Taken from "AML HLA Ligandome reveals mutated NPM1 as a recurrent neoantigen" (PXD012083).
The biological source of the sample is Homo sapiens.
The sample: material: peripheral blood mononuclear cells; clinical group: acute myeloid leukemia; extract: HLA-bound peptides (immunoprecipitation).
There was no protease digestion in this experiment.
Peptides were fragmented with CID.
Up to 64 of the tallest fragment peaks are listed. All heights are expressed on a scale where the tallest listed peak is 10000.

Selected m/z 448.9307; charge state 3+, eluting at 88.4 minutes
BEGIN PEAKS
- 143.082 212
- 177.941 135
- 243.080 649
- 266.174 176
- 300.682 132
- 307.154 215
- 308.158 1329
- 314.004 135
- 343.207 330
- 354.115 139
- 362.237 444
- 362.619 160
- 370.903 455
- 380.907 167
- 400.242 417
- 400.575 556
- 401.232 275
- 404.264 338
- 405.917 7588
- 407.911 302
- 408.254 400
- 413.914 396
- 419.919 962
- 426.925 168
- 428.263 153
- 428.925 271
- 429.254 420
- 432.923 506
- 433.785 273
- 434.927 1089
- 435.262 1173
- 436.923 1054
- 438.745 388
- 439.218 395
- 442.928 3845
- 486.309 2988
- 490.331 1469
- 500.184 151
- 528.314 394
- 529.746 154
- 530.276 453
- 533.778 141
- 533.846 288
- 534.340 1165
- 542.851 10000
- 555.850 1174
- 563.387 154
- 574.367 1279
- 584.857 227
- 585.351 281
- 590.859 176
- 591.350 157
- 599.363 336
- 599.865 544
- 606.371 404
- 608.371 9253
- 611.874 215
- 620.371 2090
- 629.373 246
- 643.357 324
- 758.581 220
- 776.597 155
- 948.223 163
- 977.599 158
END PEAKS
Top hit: (ac)-SMLRLQKRLAS, probability 0.99
Chemical formula: C57H105N19O16S | Monoisotopic mass: 1343.7707 Da | Intensity explained: 70% | Bond coverage: 9 of 10 | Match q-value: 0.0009 | From protein: Large ribosomal subunit protein eL19 (RPL19, P84098) | Protein's organism: Homo sapiens | Residues whose order the peaks leave open: K7-R8
Peak labels:
BEGIN PEAKS
- 143.082 212 unassigned
- 177.941 135 unassigned
- 243.080 649 b2-H2O
- 266.174 176 unassigned
- 300.682 132 unassigned
- 307.154 215 unassigned
- 308.158 1329 unassigned
- 314.004 135 unassigned
- 343.207 330 y6-NH3++
- 354.115 139 unassigned
- 362.237 444 y9+++
- 362.619 160 unassigned
- 370.903 455 unassigned
- 380.907 167 unassigned
- 400.242 417 unassigned
- 400.575 556 unassigned
- 401.232 275 int MLR
- 404.264 338 unassigned
- 405.917 7588 y10+++
- 407.911 302 unassigned
- 408.254 400 y7++
- 413.914 396 unassigned
- 419.919 962 unassigned
- 426.925 168 unassigned
- 428.263 153 y4-H2O
- 428.925 271 unassigned
- 429.254 420 unassigned
- 432.923 506 unassigned
- 433.785 273 unassigned
- 434.927 1089 unassigned
- 435.262 1173 unassigned
- 436.923 1054 unassigned
- 438.745 388 unassigned
- 439.218 395 unassigned
- 442.928 3845 prec-H2O+++
- 486.309 2988 y8++
- 490.331 1469 unassigned
- 500.184 151 unassigned
- 528.314 394 b8++
- 529.746 154 unassigned
- 530.276 453 b4
- 533.778 141 unassigned
- 533.846 288 y9-H2O++
- 534.340 1165 y9-NH3++
- 542.851 10000 y9++
- 555.850 1174 unassigned
- 563.387 154 unassigned
- 574.367 1279 y5
- 584.857 227 b9++
- 585.351 281 unassigned
- 590.859 176 unassigned
- 591.350 157 unassigned
- 599.363 336 y10-H2O++
- 599.865 544 unassigned
- 606.371 404 unassigned
- 608.371 9253 y10++
- 611.874 215 unassigned
- 620.371 2090 b10++
- 629.373 246 unassigned
- 643.357 324 b5
- 758.581 220 unassigned
- 776.597 155 unassigned
- 948.223 163 unassigned
- 977.599 158 unassigned
END PEAKS